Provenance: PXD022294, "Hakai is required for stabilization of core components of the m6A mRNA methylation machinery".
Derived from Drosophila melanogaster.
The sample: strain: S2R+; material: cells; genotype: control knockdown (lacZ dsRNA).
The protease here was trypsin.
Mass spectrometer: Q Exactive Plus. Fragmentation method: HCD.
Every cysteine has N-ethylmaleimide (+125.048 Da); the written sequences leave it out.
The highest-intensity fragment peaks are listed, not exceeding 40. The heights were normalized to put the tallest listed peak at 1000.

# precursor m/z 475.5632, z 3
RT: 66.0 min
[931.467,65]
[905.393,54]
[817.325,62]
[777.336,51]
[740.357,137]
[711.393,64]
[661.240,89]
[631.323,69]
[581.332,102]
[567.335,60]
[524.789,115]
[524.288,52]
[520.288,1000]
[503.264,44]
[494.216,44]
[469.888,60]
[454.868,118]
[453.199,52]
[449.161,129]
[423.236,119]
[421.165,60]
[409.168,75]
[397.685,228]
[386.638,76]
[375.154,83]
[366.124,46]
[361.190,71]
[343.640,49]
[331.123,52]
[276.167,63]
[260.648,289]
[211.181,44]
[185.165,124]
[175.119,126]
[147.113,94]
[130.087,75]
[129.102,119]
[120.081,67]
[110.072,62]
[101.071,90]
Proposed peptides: {"CHKPDAQPFTR": "99%"}
PTMs: only the fixed ones | Elemental formula: C62H93N19O18S | Calculated mass: 1423.6667 Da | Precursor error: +0.8 ppm | Share of listed intensity explained: 53% | Cleavages seen: 7 of 10 | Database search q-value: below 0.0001 | Protein: Ubiquitin carboxyl-terminal hydrolase 7 (Usp7, Q9VYQ8) | Protein positions: 168-178 | Neutral mass: 1423.668 Da
Peak labels: 520.288 is y_4; 260.648 is y_4 2+; 175.119 is y_1; 423.236 is y_3; 101.071 is immonium Q; 631.323 is y_5-NH3; 120.081 is immonium F; 931.467 is y_8; 276.167 is y_2; 110.072 is immonium H; 469.888 is precursor-NH3 3+; 905.393 is b_7; 453.199 is b_7 2+; 777.336 is b_6; 366.124 is b_2; 503.264 is y_4-NH3; 494.216 is b_3